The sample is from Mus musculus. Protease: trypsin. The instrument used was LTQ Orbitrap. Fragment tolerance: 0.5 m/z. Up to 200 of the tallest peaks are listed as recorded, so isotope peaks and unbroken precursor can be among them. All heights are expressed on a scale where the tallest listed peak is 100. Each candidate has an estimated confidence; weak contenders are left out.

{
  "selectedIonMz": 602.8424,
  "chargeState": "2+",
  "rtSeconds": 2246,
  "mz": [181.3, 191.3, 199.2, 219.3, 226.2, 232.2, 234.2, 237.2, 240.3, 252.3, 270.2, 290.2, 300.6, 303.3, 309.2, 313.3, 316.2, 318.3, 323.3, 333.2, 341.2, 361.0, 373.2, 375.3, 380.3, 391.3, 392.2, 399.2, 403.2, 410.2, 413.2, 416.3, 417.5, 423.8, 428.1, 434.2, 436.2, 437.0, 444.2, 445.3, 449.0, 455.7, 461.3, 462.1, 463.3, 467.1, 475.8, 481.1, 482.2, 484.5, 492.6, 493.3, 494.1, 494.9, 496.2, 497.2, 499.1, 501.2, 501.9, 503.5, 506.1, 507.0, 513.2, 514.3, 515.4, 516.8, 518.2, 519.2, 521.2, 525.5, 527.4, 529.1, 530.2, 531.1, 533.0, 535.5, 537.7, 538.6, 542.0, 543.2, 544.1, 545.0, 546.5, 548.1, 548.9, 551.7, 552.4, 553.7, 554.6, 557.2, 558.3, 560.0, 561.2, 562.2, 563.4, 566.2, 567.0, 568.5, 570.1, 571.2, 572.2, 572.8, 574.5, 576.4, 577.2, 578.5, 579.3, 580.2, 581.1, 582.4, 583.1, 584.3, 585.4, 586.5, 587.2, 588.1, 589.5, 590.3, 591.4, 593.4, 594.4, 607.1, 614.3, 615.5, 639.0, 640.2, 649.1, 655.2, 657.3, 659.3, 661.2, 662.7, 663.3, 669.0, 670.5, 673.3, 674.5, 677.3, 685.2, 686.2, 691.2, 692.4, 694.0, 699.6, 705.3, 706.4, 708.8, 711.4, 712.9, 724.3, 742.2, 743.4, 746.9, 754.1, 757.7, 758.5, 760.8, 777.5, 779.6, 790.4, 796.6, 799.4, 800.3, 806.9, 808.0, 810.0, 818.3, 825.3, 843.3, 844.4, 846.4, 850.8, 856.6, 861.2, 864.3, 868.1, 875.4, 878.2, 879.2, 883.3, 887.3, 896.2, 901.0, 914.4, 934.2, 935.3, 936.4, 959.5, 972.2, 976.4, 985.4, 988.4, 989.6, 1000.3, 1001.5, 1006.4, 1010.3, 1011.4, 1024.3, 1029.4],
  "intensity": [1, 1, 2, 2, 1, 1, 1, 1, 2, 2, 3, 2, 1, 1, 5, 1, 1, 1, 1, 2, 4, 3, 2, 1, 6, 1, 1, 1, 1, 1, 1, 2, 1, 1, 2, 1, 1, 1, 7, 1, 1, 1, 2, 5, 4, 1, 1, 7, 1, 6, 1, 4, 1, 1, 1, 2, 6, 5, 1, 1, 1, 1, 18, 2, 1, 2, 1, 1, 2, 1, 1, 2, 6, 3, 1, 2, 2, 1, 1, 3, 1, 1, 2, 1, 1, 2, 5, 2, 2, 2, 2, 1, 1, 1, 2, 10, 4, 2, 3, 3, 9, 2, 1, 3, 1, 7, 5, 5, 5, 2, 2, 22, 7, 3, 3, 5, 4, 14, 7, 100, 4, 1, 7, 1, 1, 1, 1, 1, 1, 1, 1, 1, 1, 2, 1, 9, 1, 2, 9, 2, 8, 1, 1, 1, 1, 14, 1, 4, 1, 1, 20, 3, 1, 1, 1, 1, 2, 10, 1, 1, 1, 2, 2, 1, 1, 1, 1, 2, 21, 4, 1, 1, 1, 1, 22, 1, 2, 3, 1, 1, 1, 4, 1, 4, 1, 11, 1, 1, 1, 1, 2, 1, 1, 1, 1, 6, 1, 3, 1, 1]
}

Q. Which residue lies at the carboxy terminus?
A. R, arginine.

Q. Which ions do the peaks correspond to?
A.
m/z 309.2: y3+
m/z 493.3: y5+
m/z 706.4: y7+
m/z 777.5: y8+
m/z 864.3: y9+
m/z 270.2: b3+
m/z 341.2: b4+
m/z 499.1: b6+
m/z 590.3: y6-NH3+
m/z 481.1: b6-H2O+
m/z 580.2: b7-H2O+
m/z 935.3: y10+ or b11-H2O+
m/z 593.4: precursor-H2O++
m/z 482.2: b6-H2O+ isotope
m/z 591.4: y6-NH3+ isotope

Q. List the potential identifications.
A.
1. TPAASAVNLAGAR(+6.02) | high

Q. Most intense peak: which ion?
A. Peak at m/z 593.4, assigned precursor-H2O++: the whole peptide after loss of water.

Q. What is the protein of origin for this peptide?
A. Serine/arginine repetitive matrix protein 2 (Srrm2, Q8BTI8), residues 2241 to 2253.

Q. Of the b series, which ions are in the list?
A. b3, b4 and b6.